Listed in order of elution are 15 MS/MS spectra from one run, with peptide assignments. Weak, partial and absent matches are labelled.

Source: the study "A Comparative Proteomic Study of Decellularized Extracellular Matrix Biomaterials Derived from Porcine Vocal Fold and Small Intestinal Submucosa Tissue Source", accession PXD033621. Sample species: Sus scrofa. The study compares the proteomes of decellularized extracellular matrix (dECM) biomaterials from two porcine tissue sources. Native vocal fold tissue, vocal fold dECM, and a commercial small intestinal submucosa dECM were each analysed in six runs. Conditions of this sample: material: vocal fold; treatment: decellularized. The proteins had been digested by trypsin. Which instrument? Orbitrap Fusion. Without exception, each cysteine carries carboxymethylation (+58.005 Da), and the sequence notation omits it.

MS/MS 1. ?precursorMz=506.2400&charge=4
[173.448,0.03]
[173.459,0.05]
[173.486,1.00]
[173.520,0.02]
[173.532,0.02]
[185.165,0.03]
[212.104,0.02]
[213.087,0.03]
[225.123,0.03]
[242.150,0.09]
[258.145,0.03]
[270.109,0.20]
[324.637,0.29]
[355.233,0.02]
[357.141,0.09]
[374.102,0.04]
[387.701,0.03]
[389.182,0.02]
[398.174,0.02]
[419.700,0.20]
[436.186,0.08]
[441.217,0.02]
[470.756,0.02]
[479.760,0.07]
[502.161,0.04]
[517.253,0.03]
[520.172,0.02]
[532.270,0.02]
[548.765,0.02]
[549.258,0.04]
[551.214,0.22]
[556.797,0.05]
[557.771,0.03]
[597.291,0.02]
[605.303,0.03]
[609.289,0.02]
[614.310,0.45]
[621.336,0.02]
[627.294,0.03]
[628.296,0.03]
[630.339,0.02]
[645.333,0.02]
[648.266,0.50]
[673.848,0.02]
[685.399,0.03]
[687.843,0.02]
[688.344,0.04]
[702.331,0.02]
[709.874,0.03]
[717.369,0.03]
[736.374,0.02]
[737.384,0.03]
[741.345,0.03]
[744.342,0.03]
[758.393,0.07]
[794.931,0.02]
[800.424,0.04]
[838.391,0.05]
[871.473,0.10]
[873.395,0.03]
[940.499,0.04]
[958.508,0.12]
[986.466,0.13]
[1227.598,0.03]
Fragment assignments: [(436.186, "y3"), (551.214, "y4"), (648.266, "y5"), (324.637, "y5^2"), (398.174, "y6^2"), (242.150, "b2"), (355.233, "b3"), (621.336, "b5"), (758.393, "b6"), (871.473, "b7"), (958.508, "b8"), (479.760, "b8^2"), (556.797, "b10^2"), (614.310, "b11^2"), (687.843, "b12^2"), (736.374, "b13^2"), (258.145, "y2-17"), (225.123, "b2-17"), (940.499, "b8-18"), (470.756, "b8-18^2"), (605.303, "b11-18^2"), (213.087, "int(PD)"), (270.109, "int(PGD)"), (357.141, "int(SPGD)"), (374.102, "int(PDC)"), (502.161, "int(PDCQ)"), (517.253, "int(LEHH)")]
Likeliest peptide: IQLEHHISPGDFPDCQK
P(correct): 99%
Calculated monoisotopic mass: 2020.9313 Da
Precursor mass error: -0.2 ppm
Bonds covered: 11 of 16
Residues whose order the peaks leave open: I1-Q2, E4-H5, P9-G10, C15-K17

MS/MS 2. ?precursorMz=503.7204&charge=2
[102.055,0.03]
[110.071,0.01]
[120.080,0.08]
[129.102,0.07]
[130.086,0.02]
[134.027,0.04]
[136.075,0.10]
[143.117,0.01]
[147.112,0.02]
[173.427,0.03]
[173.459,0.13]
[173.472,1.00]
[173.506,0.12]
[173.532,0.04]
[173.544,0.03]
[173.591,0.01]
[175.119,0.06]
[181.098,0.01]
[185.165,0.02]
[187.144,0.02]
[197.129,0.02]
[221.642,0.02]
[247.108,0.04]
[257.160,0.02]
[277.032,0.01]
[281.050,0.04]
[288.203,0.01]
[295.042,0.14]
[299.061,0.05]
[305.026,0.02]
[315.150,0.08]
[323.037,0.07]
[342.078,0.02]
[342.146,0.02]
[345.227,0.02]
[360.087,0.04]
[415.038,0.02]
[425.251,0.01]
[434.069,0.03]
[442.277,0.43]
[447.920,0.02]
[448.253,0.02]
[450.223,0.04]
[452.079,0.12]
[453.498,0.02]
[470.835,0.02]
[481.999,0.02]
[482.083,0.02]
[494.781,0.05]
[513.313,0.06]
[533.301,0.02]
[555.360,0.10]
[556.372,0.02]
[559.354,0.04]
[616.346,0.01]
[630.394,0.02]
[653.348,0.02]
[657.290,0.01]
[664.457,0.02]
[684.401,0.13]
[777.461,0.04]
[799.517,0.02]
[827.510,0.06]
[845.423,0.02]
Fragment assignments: [(175.119, "y1"), (288.203, "y2"), (345.227, "y3"), (442.277, "y4"), (221.642, "y4^2"), (555.360, "y5"), (684.401, "y6"), (845.423, "y7"), (323.037, "b2"), (452.079, "b3"), (425.251, "y4-17"), (305.026, "b2-18"), (434.069, "b3-18"), (134.027, "a1"), (295.042, "a2"), (102.055, "Imm-E")]
Likeliest peptide: CCELPGLR
P(correct): 99%
Calculated monoisotopic mass: 1005.4260 Da
Precursor mass error: +0.3 ppm
Bonds covered: 7 of 7
Residues whose order the peaks leave open: none

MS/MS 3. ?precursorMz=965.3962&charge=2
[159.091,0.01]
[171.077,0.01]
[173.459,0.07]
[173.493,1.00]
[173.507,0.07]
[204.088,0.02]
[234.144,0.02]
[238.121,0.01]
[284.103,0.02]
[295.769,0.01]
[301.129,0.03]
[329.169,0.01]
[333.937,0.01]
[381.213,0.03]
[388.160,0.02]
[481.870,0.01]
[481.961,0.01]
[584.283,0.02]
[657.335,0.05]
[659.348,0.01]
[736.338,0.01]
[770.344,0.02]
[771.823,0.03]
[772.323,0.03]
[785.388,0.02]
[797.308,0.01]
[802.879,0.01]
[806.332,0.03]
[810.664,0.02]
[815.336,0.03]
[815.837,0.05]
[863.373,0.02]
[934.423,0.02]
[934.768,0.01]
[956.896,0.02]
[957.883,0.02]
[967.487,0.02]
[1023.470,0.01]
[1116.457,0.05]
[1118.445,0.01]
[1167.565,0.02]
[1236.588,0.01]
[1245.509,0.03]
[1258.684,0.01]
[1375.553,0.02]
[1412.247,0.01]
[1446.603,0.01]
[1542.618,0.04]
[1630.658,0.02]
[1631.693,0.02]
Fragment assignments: [(234.144, "y2"), (381.213, "y3"), (770.344, "y6"), (1116.457, "y10"), (1245.509, "y11"), (1542.618, "y14"), (771.823, "y14^2"), (815.336, "y15^2"), (301.129, "b2"), (388.160, "b3"), (806.332, "y15-18^2"), (284.103, "b2-17"), (797.308, "b7-17"), (956.896, "p-17^2"), (159.091, "Imm-W"), (772.323, "y14^2+i"), (815.837, "y15^2+i")]
Likeliest peptide: WNSPAEEGSSDCEVFSK
P(correct): 90%
Calculated monoisotopic mass: 1928.7734 Da
Precursor mass error: +2.3 ppm
Bonds covered: 7 of 16
Residues whose order the peaks leave open: W1-N2, P4-E6, G8-D11, C12-V14, S16-K17

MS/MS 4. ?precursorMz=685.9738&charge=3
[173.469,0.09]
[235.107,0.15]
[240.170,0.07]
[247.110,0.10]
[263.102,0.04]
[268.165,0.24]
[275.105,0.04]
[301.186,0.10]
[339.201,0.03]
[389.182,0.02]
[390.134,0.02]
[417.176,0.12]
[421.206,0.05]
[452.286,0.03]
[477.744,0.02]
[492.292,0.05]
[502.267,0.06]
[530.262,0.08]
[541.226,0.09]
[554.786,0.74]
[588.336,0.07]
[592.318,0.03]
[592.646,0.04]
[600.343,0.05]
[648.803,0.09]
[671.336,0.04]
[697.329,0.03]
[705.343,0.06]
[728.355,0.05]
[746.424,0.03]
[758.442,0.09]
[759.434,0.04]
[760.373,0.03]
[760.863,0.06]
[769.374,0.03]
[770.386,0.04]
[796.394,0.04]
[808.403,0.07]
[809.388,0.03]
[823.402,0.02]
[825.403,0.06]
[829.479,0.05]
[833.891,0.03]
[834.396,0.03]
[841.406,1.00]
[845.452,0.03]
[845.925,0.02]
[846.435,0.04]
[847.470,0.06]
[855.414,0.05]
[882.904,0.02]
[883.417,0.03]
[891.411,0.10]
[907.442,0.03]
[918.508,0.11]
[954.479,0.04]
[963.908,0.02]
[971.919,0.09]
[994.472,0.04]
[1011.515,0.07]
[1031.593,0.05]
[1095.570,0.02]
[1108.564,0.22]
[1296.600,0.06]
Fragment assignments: [(492.292, "y4"), (770.386, "y6"), (907.442, "y7"), (994.472, "y8"), (1296.600, "y11"), (648.803, "y11^2"), (705.343, "y12^2"), (769.374, "y13^2"), (833.891, "y14^2"), (891.411, "y15^2"), (971.919, "y16^2"), (275.105, "b2"), (390.134, "b3"), (760.373, "y13-18^2"), (760.863, "y13-17^2"), (882.904, "y15-17^2"), (247.110, "a2"), (834.396, "y14^2+i")]
Likeliest peptide: LCDEQLSSQSHYDFGLR
P(correct): 99%
Calculated monoisotopic mass: 2054.9004 Da
Precursor mass error: -0.4 ppm
Bonds covered: 10 of 16
Residues whose order the peaks leave open: S7-Q9, Y12-D13, F14-R17

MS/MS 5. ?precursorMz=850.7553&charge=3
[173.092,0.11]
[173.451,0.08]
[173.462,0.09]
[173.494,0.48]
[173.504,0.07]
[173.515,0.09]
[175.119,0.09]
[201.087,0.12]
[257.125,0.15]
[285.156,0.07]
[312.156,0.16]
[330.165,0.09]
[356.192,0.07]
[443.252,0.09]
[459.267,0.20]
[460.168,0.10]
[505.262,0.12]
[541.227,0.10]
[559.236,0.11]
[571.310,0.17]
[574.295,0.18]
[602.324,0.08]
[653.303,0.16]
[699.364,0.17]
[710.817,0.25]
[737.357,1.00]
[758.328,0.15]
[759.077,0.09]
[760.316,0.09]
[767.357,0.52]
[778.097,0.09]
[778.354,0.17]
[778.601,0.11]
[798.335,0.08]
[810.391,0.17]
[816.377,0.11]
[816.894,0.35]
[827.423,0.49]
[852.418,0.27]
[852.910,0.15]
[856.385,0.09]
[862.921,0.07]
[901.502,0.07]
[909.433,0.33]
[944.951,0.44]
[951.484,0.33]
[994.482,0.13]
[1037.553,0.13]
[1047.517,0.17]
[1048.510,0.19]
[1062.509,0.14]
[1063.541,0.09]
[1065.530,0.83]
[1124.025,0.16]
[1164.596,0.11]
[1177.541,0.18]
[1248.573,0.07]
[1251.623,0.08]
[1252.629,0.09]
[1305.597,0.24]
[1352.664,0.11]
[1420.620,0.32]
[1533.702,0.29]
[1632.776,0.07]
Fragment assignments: [(175.119, "y1"), (459.267, "y4"), (574.295, "y5"), (737.357, "y6"), (951.484, "y8"), (1065.530, "y9"), (1164.596, "y10"), (1251.623, "y11"), (1352.664, "y12"), (330.165, "b3"), (443.252, "b4"), (571.310, "b5"), (699.364, "b6"), (827.423, "b7"), (1037.553, "b9"), (1047.517, "y9-18"), (1048.510, "y9-17"), (312.156, "b3-18"), (810.391, "b7-17"), (285.156, "int(NAV)"), (1252.629, "y11+i")]
Likeliest peptide: VTELQQQPLCTSVNTIYDNAVR
P(correct): 99%
Calculated monoisotopic mass: 2549.2432 Da
Precursor mass error: +0.4 ppm
Bonds covered: 15 of 21
Residues whose order the peaks leave open: V1-E3, P8-L9, T15-I16, N19-V21

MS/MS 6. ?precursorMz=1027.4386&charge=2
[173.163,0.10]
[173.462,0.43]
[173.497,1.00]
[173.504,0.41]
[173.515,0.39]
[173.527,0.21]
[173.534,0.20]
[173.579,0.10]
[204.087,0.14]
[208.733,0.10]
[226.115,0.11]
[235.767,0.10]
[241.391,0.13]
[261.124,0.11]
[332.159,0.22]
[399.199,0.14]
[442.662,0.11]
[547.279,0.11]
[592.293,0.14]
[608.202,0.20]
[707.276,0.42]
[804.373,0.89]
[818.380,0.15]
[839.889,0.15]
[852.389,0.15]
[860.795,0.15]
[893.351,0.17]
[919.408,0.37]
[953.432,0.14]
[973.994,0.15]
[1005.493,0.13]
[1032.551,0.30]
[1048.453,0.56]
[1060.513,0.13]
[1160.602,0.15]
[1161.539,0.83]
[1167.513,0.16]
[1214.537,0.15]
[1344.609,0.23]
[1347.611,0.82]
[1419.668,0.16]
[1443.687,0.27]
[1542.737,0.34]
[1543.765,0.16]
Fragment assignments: [(592.293, "y5"), (804.373, "y7"), (919.408, "y8"), (1048.453, "y9"), (1161.539, "y10"), (1347.611, "y11"), (839.889, "y14^2"), (707.276, "b6"), (893.351, "b7")]
Likeliest peptide: VCDPYAWLEDPDSEQTK
P(correct): 90%
Calculated monoisotopic mass: 2052.8623 Da
Precursor mass error: +0.2 ppm
Bonds covered: 7 of 16
Residues whose order the peaks leave open: V1-D3, P4-A6, P11-D12, S13-K17
Probably co-isolated: GAQAAIVVYDITNEESFAR/2 at m/z 1027.51, with b5 399.199, y7 852.389, y8 953.432, y11 1344.609, y12 1443.687

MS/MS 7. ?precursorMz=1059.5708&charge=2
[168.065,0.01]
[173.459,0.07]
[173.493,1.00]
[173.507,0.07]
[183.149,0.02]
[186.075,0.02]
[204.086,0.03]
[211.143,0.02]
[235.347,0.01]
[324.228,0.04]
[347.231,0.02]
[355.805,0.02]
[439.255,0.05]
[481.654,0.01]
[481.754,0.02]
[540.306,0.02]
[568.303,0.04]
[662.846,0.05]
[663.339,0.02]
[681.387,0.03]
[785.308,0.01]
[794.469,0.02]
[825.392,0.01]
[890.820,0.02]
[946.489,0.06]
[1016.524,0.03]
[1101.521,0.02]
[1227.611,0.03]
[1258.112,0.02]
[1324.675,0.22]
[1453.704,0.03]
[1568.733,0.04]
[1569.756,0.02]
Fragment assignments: [(347.231, "y3"), (1016.524, "y9"), (1227.611, "y11"), (1324.675, "y12"), (662.846, "y12^2"), (1453.704, "y13"), (1568.733, "y14"), (946.489, "y17^2"), (324.228, "b3"), (794.469, "b7"), (439.255, "int(PILD)")]
Likeliest peptide: ILPILDEPPNPTNVEESLK
P(correct): 90%
Calculated monoisotopic mass: 2117.1256 Da
Precursor mass error: +0.7 ppm
Bonds covered: 8 of 18
Residues whose order the peaks leave open: P9-N10, P11-E16, S17-K19

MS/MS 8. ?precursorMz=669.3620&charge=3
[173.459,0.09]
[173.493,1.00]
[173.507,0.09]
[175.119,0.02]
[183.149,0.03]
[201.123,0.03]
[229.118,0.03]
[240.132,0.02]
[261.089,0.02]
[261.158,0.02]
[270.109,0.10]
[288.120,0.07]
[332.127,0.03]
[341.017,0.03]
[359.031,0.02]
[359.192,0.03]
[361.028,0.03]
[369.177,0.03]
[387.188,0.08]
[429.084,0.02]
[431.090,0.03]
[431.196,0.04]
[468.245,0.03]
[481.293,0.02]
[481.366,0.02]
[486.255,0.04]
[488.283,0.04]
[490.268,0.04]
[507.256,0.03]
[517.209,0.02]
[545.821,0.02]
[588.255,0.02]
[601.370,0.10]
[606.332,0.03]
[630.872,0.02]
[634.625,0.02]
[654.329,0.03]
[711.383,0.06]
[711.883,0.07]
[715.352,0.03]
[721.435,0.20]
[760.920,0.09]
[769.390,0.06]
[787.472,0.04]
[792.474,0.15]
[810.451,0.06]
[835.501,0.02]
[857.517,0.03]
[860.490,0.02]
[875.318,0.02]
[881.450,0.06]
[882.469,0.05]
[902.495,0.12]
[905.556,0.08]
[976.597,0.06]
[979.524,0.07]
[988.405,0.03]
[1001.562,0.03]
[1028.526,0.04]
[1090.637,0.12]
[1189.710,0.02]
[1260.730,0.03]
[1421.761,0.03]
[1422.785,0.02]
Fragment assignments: [(261.158, "y2"), (721.435, "y6"), (792.474, "y7"), (905.556, "y8"), (976.597, "y9"), (1090.637, "y10"), (545.821, "y10^2"), (1189.710, "y11"), (1260.730, "y12"), (630.872, "y12^2"), (1421.761, "y13"), (711.383, "y13^2"), (760.920, "y14^2"), (810.451, "y15^2"), (288.120, "b3"), (387.188, "b4"), (486.255, "b5"), (270.109, "b3-18"), (369.177, "b4-18"), (468.245, "b5-18"), (359.192, "a4"), (332.127, "int(VCA)"), (431.196, "int(VVCA)"), (711.883, "y13^2+i")]
Likeliest peptide: GTEVVVCAVNALAPHLLNK
P(correct): 99%
Calculated monoisotopic mass: 2005.0666 Da
Precursor mass error: -1.2 ppm
Bonds covered: 12 of 18
Residues whose order the peaks leave open: G1-E3, P14-L17, N18-K19

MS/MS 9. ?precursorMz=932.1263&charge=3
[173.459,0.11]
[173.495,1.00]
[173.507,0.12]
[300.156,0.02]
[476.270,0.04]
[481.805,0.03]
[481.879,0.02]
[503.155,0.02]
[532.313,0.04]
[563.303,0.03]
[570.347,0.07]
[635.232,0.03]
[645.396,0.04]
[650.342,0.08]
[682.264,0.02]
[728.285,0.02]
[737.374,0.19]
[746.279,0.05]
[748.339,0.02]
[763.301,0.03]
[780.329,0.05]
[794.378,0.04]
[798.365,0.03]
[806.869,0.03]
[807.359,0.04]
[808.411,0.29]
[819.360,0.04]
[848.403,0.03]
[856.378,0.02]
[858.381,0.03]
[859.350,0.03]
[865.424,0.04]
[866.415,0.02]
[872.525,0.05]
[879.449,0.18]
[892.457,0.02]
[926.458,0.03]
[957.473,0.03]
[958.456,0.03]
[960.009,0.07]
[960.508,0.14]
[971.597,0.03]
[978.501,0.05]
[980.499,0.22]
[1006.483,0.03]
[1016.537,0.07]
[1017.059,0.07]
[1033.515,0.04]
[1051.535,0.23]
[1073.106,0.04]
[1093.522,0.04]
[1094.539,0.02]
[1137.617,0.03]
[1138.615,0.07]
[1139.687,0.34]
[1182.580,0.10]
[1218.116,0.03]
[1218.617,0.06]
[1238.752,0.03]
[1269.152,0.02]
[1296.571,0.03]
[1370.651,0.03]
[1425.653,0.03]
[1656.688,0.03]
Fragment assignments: [(532.313, "y5"), (645.396, "y6"), (872.525, "y8"), (971.597, "y9"), (1139.687, "y11"), (570.347, "y11^2"), (1238.752, "y12"), (960.009, "y17^2"), (1073.106, "y19^2"), (1137.617, "y20^2"), (1218.116, "y21^2"), (763.301, "b7"), (503.155, "b5-18"), (746.279, "b7-17"), (858.381, "b8-18"), (859.350, "b8-17"), (819.360, "b14-18^2"), (926.458, "p-17^3"), (960.508, "y17^2+i"), (1218.617, "y21^2+i")]
Likeliest peptide: GSNTCELIFEDCKVPAVNILGQLSK
P(correct): 90%
Calculated monoisotopic mass: 2793.3565 Da
Precursor mass error: +0.2 ppm
Bonds covered: 11 of 24
Residues whose order the peaks leave open: G1-T4, F9-K13, P15-A16, N18-I19, G21-K25
Probably co-isolated: EKLCYVALDFENEMATAASSSSLEK/3 at m/z 932.10, with y6 650.342, y7 737.374, b6 794.378, y8 808.411, b7 865.424, y9 879.449, b8 978.501, y10 980.499, y11 1051.535, y12 1182.580

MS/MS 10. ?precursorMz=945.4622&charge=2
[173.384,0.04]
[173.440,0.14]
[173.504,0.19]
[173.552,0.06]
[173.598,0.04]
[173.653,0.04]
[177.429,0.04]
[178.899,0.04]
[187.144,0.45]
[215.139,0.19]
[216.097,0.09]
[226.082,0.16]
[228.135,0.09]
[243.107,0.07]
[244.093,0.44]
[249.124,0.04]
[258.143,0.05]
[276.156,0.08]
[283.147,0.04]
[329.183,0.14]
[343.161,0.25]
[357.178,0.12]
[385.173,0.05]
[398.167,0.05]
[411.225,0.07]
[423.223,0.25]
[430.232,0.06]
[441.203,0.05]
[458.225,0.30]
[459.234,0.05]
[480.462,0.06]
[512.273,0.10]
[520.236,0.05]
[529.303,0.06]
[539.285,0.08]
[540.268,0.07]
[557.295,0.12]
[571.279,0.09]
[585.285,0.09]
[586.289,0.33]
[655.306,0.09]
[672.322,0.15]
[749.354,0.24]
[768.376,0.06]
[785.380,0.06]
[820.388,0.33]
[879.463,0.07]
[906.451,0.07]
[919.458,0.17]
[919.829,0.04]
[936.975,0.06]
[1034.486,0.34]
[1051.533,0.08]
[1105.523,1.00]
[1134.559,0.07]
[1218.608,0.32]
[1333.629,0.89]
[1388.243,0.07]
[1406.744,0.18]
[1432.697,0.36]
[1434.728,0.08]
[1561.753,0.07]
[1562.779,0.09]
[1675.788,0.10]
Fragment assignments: [(276.156, "y2"), (423.223, "y3"), (586.289, "y4"), (749.354, "y5"), (820.388, "y6"), (919.458, "y7"), (1034.486, "y8"), (1105.523, "y9"), (1218.608, "y10"), (1333.629, "y11"), (1432.697, "y12"), (1561.753, "y13"), (1675.788, "y14"), (215.139, "b2"), (329.183, "b3"), (458.225, "b4"), (557.295, "b5"), (672.322, "b6"), (258.143, "y2-18"), (441.203, "b4-17"), (539.285, "b5-18"), (540.268, "b5-17"), (768.376, "b7-17"), (187.144, "a2"), (430.232, "a4"), (529.303, "a5"), (216.097, "int(NE-28)"), (226.082, "int(NE-18)"), (228.135, "int(LN)"), (244.093, "int(NE)"), (343.161, "int(NEV)"), (357.178, "int(LNE)")]
Likeliest peptide: TLNEVDIADVAYYFEK
P(correct): 99%
Calculated monoisotopic mass: 1888.9095 Da
Precursor mass error: +0.2 ppm
Bonds covered: 13 of 15
Residues whose order the peaks leave open: T1-L2, E15-K16

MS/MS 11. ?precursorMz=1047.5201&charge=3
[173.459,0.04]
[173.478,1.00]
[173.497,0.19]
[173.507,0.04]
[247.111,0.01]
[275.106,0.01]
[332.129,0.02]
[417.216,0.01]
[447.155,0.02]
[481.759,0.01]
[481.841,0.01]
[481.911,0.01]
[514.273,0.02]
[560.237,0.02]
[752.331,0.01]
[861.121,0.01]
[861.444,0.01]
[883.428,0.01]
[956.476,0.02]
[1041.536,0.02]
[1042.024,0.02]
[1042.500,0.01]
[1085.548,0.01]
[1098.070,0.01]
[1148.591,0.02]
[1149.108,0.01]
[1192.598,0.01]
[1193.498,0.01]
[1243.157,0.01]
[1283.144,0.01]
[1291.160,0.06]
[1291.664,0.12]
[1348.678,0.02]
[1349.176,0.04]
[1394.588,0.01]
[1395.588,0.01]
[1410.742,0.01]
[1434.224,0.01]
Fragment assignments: [(417.216, "y4"), (514.273, "y5"), (956.476, "y17^2"), (1041.536, "y19^2"), (1098.070, "y20^2"), (1148.591, "y21^2"), (1291.160, "y24^2"), (1348.678, "y25^2"), (275.106, "b2"), (332.129, "b3"), (560.237, "b5"), (247.111, "a2"), (1291.664, "y24^2+i"), (1349.176, "y25^2+i")]
Likeliest peptide: ICGLDPTSTLGIYFEVVNQHNAPVPQGGR
P(correct): 90%
Calculated monoisotopic mass: 3139.5397 Da
Precursor mass error: -0.4 ppm
Bonds covered: 10 of 28
Residues whose order the peaks leave open: I1-C2, P6-S8, G11-I12, Y13-V24, Q26-R29

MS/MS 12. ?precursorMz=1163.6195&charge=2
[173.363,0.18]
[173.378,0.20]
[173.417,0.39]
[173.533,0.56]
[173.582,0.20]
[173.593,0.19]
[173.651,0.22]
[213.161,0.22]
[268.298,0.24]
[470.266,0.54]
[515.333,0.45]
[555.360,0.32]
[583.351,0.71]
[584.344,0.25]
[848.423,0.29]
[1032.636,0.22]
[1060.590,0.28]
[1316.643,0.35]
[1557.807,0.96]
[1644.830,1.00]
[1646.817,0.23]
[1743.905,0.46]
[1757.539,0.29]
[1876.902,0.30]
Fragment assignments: [(515.333, "y5"), (1060.590, "y10"), (1557.807, "y15"), (1644.830, "y16"), (1743.905, "y17"), (213.161, "b2"), (470.266, "b5"), (583.351, "b6")]
Likeliest peptide: LVEAGIVSPGDLDLVMSDGLGLR
P(correct): 90%
Calculated monoisotopic mass: 2325.2250 Da
Precursor mass error: -0.2 ppm
Bonds covered: 7 of 22
Residues whose order the peaks leave open: L1-V2, E3-G5, P9-D13, L14-D18, G19-R23

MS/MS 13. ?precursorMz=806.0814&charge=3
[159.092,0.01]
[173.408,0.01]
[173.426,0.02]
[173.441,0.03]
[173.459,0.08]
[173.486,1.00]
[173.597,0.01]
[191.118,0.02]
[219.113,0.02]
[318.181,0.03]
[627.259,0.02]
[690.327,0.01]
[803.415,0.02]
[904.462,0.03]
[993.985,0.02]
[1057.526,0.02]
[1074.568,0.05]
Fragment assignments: [(690.327, "y6"), (803.415, "y7"), (904.462, "y8"), (1074.568, "y10"), (219.113, "b2"), (318.181, "b3"), (1057.526, "b10"), (191.118, "a2"), (159.092, "Imm-W")]
Likeliest peptide: AFVIPEAEAEWVGLTLDEAVEK
P(correct): 90%
Calculated monoisotopic mass: 2415.2210 Da
Precursor mass error: +0.6 ppm
Bonds covered: 7 of 21
Residues whose order the peaks leave open: A1-F2, I4-E10, W11-V12, G13-L14, D17-K22

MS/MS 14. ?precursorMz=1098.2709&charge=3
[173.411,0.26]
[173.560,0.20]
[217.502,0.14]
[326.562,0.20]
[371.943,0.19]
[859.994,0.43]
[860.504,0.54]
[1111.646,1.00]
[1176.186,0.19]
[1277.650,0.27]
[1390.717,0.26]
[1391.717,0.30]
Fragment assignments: [(1111.646, "y11"), (859.994, "y18^2"), (1277.650, "b14"), (1390.717, "b15"), (1391.717, "b15+i")]
Likeliest peptide: SGPGPAPAALLCALLPSPPAAATVPTTVSALGLPR
P(correct): 60%
Also possible: something else [40%]

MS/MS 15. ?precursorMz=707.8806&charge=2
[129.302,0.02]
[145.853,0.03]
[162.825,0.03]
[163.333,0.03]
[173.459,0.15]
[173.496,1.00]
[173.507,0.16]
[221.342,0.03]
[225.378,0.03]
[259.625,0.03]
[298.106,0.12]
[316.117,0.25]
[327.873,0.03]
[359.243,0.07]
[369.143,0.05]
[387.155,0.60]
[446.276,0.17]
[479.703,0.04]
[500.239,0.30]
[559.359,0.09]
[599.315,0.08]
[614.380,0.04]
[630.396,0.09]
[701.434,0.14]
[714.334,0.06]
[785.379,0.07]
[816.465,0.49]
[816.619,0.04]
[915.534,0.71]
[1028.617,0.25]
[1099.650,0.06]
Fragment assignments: [(915.534, "y7"), (1028.617, "y8"), (387.155, "b3"), (500.239, "b4"), (369.143, "b3-18")]
Likeliest peptide: EQEIEKLQEIR
P(correct): 60%
Also possible: something else [40%]